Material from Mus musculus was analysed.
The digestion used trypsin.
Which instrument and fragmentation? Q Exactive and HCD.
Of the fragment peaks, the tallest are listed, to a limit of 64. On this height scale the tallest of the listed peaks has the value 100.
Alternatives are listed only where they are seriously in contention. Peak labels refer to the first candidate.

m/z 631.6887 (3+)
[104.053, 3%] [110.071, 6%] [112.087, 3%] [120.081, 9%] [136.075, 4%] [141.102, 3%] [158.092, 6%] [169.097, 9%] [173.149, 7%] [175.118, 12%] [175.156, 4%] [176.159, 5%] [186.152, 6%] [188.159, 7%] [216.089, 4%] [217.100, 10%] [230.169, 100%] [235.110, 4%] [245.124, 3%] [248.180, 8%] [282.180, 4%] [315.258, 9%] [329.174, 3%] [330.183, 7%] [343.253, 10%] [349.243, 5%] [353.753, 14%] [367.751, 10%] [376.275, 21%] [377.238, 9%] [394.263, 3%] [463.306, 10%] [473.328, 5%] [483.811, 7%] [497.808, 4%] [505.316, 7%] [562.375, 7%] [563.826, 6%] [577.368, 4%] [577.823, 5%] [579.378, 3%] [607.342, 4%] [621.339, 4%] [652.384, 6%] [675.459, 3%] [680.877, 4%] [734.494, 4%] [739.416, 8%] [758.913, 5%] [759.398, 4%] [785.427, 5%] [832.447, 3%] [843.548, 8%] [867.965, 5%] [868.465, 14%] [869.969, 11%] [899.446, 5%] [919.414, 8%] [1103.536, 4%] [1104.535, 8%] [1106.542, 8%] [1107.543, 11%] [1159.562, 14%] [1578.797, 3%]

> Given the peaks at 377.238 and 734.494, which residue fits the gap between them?
The residue matching the gap of 357.256 is lysine (K) with a TMT 6/10/11-plex tag, residue mass 357.258.

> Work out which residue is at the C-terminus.
That is lysine (K).

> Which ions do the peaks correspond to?
376.28 is y1 +K[+229.1629], 505.32 is y2 +E, 652.38 is y3 +F, 739.42 is y4 +S, 899.45 is y5 +C[+57.0215], 1159.56 is y7 +PY, 758.91 is y8 2+ +K[+229.1629], 377.24 is b1 +[+229.1629]-F, 734.49 is b2 +K[+229.1629], 367.75 is b2 2+, 497.81 is b4 2+ +PY, 577.82 is b5 2+ +C[+57.0215], 621.34 is b6 2+ +S, 759.40 is b8 2+ +FE, 349.24 is a1, 120.08 is immonium F, 136.08 is immonium Y, 230.17 is whole tag

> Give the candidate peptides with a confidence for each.
[+229.1629]-FK[+229.1629]PYC[+57.0215]SFEK[+229.1629], 0.99

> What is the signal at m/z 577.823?
m/z 577.823 = b5 2+; the first 5 residues (FKPYC), charge 2+.

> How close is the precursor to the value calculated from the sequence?
The mass error is -1.7 ppm, as the calculated m/z is 631.6898.

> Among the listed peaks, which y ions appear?
y1, y2, y3, y4, y5, y7 and y8.